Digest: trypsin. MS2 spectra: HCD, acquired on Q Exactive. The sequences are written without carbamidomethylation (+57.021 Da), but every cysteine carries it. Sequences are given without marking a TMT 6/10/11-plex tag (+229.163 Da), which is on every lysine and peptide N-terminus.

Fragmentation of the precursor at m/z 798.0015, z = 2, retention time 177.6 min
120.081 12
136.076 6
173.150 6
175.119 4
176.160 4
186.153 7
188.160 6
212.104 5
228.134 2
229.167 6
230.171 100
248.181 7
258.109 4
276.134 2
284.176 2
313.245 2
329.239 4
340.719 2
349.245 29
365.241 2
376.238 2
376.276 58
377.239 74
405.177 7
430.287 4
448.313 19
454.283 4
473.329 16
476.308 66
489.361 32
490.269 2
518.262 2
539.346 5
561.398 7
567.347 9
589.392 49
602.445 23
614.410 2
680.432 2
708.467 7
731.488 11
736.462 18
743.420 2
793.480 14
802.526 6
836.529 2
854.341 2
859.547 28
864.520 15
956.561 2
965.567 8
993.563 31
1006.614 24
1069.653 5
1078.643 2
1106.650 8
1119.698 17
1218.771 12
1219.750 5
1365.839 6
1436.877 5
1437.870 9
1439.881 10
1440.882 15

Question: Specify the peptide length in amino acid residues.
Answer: The peptide is 10 residues long.

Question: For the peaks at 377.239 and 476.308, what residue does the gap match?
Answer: A residue mass of 99.068, that of valine (V), matches the observed gap of 99.069.

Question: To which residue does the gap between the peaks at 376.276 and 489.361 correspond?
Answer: Taking the difference yields 113.085, in agreement with leucine or isoleucine (L/I), residue mass 113.084.

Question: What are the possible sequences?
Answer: FVLFGAEILK
Confidence: 99%

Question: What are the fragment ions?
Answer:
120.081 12 imm. F
136.076 6 unassigned
173.150 6 unassigned
175.119 4 unassigned
176.160 4 unassigned
186.153 7 unassigned
188.160 6 unassigned
212.104 5 unassigned
228.134 2 unassigned
229.167 6 unassigned
230.171 100 intact tag
248.181 7 unassigned
258.109 4 int. GAE
276.134 2 int. FGA
284.176 2 unassigned
313.245 2 unassigned
329.239 4 unassigned
340.719 2 unassigned
349.245 29 a1
365.241 2 unassigned
376.238 2 unassigned
376.276 58 y1
377.239 74 b1
405.177 7 int. FGAE
430.287 4 unassigned
448.313 19 a2
454.283 4 unassigned
473.329 16 unassigned
476.308 66 b2
489.361 32 y2
490.269 2 unassigned
518.262 2 unassigned
539.346 5 unassigned
561.398 7 a3
567.347 9 unassigned
589.392 49 b3
602.445 23 y3
614.410 2 unassigned
680.432 2 unassigned
708.467 7 a4
731.488 11 y4
736.462 18 b4
743.420 2 unassigned
793.480 14 b5
802.526 6 y5
836.529 2 a6
854.341 2 unassigned
859.547 28 y6
864.520 15 b6
956.561 2 unassigned
965.567 8 a7
993.563 31 b7
1006.614 24 y7
1069.653 5 unassigned
1078.643 2 unassigned
1106.650 8 b8
1119.698 17 y8
1218.771 12 y9
1219.750 5 unassigned
1365.839 6 unassigned
1436.877 5 unassigned
1437.870 9 unassigned
1439.881 10 unassigned
1440.882 15 unassigned